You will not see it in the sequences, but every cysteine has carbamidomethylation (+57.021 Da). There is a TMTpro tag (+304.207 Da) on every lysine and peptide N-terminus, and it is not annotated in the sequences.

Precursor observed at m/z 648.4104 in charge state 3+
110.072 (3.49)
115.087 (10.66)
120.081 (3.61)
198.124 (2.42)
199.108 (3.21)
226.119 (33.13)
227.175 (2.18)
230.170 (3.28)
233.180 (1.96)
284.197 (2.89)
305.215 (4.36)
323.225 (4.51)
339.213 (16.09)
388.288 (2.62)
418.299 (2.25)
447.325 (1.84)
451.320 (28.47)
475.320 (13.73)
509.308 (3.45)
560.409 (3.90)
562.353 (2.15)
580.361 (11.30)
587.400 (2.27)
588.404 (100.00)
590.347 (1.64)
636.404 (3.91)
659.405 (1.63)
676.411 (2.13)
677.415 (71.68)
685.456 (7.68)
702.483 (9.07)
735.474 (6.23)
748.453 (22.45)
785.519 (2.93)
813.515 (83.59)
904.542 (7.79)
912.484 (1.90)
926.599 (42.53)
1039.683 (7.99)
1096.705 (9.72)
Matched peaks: y1+ (451.320), y2+ (580.361), y3+ (677.415), y3++ (339.213), y4+ (748.453), y6+ (904.542), b2+ (475.320), b3+ (588.404), b4+ (685.456), b5+ (813.515), b6+ (926.599), b7+ (1039.683), b8+ (1096.705), y2-H2O+ (562.353), y3-H2O+ (659.405), a2+ (447.325), a3+ (560.409), a5+ (785.519), int PQ-CO (198.124), int PQ (226.119), int LL (227.175), int LIG (284.197), int PQLIG (509.308), cleaved tag (305.215)
Top candidate: GLLPQLIGVAPEK
P(correct): 85%
Close rivals: GLLPQLLGVAPEK (confidence 10%)
Mass alone cannot separate the I and L versions.
Molecular formula: C78[13C]14H157N17[15N]4O23; Precursor error: -1.0 ppm; Matched intensity: 89%

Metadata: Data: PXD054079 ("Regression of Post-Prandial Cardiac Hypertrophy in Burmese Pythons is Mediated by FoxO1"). In terms of species, the sample is from Python bivittatus. Protein cleavage by trypsin. The mass spectrometer was Q Exactive HF-X. The software merged each recognised isotope cluster into one peak at charge 1.